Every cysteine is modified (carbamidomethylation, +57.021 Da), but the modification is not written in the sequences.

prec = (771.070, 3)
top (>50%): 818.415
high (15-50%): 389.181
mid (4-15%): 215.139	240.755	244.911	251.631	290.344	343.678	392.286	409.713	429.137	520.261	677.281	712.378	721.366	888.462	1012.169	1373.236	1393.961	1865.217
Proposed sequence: EIAAGDPVVDAAIASIPPSAYQR [60%]
Labelled peaks:
| m/z | ion |
|---|---|
| 215.14 | a2 |
| 409.71 | y7²⁺ |
| 520.26 | y4-NH3 |
| 721.37 | y6 |
| 818.42 | y7 |

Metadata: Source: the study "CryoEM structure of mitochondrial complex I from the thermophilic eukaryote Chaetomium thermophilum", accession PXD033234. The sample was prepared from Thermochaetoides thermophila. Proteins were cut into peptides with trypsin. For these measurements the instrument was Orbitrap Fusion Lumos and fragmentation was done by HCD.